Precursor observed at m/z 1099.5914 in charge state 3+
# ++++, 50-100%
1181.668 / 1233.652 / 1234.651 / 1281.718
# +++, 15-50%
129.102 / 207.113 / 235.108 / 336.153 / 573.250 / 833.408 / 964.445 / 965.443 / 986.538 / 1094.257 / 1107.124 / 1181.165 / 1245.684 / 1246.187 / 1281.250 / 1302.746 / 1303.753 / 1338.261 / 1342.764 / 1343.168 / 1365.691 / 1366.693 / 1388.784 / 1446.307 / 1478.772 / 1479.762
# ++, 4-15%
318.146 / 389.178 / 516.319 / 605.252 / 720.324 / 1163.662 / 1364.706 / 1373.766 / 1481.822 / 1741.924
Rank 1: SFTADTLAEGQAFLETLKAPYVLKADGLAAGK
Match confidence: possible
Peak identities: y1-H2O = 129.102, a2 = 207.113, b2 = 235.108, b3-H2O = 318.146, b3 = 336.153, b4-H2O = 389.178, y6 = 516.319, b6-H2O = 605.252, y23++ = 1181.165, y24++ = 1245.684, y24++ isotope = 1246.187, y13 = 1302.746, y13 isotope = 1303.753, y14 = 1373.766

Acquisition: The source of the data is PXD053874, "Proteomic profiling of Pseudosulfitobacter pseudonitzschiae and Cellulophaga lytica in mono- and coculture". Organisms in this study: Cellulophaga lytica and Pseudosulfitobacter pseudonitzschiae. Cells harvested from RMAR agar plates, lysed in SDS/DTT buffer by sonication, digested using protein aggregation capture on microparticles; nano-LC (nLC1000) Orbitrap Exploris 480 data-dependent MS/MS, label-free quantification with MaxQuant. Sample conditions: material: cells from agar colonies; medium: RMAR agar (1.2% agar). The proteins underwent trypsin digestion. MS2 spectra: HCD, acquired on Orbitrap Exploris 480.